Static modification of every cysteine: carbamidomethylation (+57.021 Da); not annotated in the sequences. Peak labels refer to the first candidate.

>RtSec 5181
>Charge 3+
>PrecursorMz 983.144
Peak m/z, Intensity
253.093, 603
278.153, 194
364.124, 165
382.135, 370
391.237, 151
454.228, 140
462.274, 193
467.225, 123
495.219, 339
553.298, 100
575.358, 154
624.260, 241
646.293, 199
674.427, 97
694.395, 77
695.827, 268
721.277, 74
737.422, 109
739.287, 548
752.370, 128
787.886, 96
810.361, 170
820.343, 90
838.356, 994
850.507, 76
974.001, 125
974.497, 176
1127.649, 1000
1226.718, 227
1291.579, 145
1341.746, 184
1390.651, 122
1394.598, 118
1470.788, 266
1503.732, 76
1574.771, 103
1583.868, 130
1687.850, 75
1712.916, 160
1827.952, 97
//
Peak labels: {"1394.598": "b12"}
Shortlist:
#1 RYDTANIMDQGEPLLEGVEGTPIDWK (60%)
#2 none of these (40%)
Likely interfering peptide: HDEIEDVPNLEVLALMK/2 at m/z 983.00, with b2 253.093, y2 278.153, b3 382.135, y3 391.237, y4 462.274, b4 495.219, y5 575.358, b5 624.260, y6 674.427, b6 739.287, b7 838.356, y10 1127.649, y11 1226.718, b11 1291.579, y12 1341.746, b12 1390.651, y13 1470.788, b13 1503.732, b14 1574.771, y14 1583.868, b15 1687.850, y15 1712.916, y16 1827.952

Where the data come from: The material is from Ectocarpus siliculosus. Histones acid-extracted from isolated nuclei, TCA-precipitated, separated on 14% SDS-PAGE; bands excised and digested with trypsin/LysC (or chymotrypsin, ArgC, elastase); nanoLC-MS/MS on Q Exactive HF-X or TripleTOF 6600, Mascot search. The sample: strain: Ec32; material: histones from isolated nuclei; extract: acid-extracted histones, SDS-PAGE gel band, protease digest. Protease for the digest: trypsin. These are HCD spectra acquired on Q Exactive HF-X.